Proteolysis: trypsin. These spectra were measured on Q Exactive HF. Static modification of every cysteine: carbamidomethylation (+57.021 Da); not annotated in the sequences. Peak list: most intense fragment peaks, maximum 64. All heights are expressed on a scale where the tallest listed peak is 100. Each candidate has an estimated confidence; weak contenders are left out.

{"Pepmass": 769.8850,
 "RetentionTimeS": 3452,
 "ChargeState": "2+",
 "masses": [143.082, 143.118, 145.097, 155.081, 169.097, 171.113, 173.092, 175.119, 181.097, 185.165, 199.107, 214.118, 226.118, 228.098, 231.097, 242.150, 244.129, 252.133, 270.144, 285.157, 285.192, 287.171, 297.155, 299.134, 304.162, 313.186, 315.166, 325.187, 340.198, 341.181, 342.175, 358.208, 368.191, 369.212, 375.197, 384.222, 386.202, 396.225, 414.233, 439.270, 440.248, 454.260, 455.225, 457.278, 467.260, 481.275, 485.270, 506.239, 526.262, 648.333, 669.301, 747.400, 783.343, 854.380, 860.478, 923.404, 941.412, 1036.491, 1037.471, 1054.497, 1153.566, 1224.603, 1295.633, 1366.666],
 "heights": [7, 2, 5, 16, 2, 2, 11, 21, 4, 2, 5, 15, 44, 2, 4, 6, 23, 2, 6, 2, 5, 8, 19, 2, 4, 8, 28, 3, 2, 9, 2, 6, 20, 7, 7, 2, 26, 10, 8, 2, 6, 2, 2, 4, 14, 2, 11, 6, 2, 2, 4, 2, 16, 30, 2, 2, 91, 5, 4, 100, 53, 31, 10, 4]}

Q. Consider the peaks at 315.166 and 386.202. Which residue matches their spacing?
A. That is a gap of 71.036, so it matches alanine (A) (residue mass 71.037).

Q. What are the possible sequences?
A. ATAAAVLSANYMAER - 99%

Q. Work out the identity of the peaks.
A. {"143.082": "internal AA", "143.118": "internal AV-CO", "145.097": "a2", "155.081": "b2-H2O", "171.113": "internal AV", "173.092": "b2", "175.119": "y1", "214.118": "internal AAA", "226.118": "b3-H2O", "242.150": "internal AAV", "244.129": "b3", "287.171": "a4", "297.155": "b4-H2O", "304.162": "y2", "313.186": "internal AAAV", "315.166": "b4", "358.208": "a5", "368.191": "b5-H2O", "375.197": "y3", "386.202": "b5", "457.278": "a6", "467.260": "b6-H2O", "485.270": "b6", "506.239": "y4", "669.301": "y5", "783.343": "y6", "854.380": "y7", "923.404": "y8-H2O", "941.412": "y8", "1036.491": "y9-H2O", "1037.471": "y9-NH3", "1054.497": "y9", "1153.566": "y10", "1224.603": "y11", "1295.633": "y12", "1366.666": "y13"}